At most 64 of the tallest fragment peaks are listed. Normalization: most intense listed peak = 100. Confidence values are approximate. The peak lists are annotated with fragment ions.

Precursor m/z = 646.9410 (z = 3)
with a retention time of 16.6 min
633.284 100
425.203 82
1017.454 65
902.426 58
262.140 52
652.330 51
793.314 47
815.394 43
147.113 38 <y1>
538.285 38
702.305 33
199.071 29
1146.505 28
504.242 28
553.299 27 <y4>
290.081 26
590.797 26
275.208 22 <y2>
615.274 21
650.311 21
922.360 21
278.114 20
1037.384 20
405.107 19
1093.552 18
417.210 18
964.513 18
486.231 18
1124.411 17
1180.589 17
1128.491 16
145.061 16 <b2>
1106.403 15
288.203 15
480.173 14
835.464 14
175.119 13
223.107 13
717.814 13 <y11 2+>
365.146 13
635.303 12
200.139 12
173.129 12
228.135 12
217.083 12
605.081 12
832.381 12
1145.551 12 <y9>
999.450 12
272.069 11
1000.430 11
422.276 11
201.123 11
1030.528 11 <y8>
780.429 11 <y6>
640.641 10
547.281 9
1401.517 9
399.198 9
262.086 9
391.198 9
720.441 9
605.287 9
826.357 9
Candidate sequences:
- GSGSSEC(cam)EDSYNIYDKK (0.90)
Calculated monoisotopic mass: 1937.7949 Da
Error: +3.2 ppm
Matched intensity: 10%
Backbone bonds with an ion: 8 of 16
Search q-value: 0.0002

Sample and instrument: The sample was taken from Arabidopsis thaliana. Sample conditions: strain: Columbia-0; material: germinating seeds; genotype: wild type; extract: total protein, chloroform/methanol precipitation, tryptic digest. Digestion: trypsin. How were the spectra acquired? On Q Exactive HF, using HCD.